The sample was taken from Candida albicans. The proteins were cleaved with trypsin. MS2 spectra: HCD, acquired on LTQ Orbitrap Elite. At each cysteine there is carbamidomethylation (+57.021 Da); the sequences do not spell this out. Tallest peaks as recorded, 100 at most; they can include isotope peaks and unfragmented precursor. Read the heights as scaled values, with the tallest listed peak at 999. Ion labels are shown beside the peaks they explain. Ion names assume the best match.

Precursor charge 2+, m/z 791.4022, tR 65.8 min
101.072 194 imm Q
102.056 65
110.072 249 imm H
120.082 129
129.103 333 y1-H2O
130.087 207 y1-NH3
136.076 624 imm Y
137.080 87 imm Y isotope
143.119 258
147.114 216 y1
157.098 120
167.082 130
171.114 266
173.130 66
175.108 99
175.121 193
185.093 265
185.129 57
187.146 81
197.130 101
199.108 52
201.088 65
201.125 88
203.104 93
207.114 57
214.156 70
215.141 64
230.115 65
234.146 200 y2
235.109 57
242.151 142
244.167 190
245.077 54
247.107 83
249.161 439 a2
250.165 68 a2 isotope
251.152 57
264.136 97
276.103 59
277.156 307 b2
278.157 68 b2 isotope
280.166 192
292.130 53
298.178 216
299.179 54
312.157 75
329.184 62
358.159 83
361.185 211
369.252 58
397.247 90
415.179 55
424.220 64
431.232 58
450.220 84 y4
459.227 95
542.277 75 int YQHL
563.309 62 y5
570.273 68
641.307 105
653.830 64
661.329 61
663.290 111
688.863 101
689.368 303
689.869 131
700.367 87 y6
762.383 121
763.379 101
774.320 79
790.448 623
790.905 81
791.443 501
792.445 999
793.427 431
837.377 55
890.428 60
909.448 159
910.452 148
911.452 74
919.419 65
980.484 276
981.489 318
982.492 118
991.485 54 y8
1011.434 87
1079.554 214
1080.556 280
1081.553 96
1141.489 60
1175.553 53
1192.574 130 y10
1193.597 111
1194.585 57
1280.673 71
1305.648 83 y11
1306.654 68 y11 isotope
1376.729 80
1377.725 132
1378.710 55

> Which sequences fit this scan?
IYLSNYQHLTDSK, almost certain, 99%

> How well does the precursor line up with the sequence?
+4.0 ppm, based on a calculated m/z of 791.3990.